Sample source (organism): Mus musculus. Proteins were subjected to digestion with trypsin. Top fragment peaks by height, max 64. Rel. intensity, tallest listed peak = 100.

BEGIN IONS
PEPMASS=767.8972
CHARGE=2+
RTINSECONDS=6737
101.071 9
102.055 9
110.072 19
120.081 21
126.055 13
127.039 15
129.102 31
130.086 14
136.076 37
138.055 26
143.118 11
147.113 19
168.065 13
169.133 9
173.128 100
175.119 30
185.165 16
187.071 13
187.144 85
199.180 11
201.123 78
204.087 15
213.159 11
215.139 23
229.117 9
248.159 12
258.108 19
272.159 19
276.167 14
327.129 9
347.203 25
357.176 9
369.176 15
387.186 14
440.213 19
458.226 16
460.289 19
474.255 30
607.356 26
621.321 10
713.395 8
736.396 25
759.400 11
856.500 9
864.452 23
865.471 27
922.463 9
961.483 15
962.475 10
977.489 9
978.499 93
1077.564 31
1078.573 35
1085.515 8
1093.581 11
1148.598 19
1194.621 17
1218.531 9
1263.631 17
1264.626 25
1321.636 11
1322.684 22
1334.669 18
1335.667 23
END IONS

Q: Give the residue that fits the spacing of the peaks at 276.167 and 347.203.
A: A difference of 71.036 is observed; it matches alanine (A), residue mass 71.037.

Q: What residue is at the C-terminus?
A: Residue: arginine (R).

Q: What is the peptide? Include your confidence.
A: SLADAVNQEFLATR, probability 99%

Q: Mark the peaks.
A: a2 (173.128), y8 (978.499), b2 (201.123), y9 isotope (1078.573), y9 (1077.564), y1 (175.119), y5 (607.356), y11 isotope (1264.626), y3 (347.203), y6 (736.396), y7 (864.452), y12 isotope (1335.667), immonium F (120.081), y4 (460.289), y10 (1148.598), b5-H2O (440.213), int(QE) (258.108), b3 (272.159), y12 (1334.669), y11 (1263.631), b5 (458.226), b4-H2O (369.176), y8-NH3 (961.483), y2 (276.167), b4 (387.186), int(AD) (187.071), immonium Q (101.071), int(ADAV) (357.176), immonium E (102.055)

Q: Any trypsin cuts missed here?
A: No.

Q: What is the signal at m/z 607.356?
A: Peak m/z 607.356 -> y5: the last 5 residues (FLATR), charge 1+.

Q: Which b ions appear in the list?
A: b2, b3, b4 and b5.

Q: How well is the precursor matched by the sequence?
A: Computed m/z 767.8966, giving +0.7 ppm error.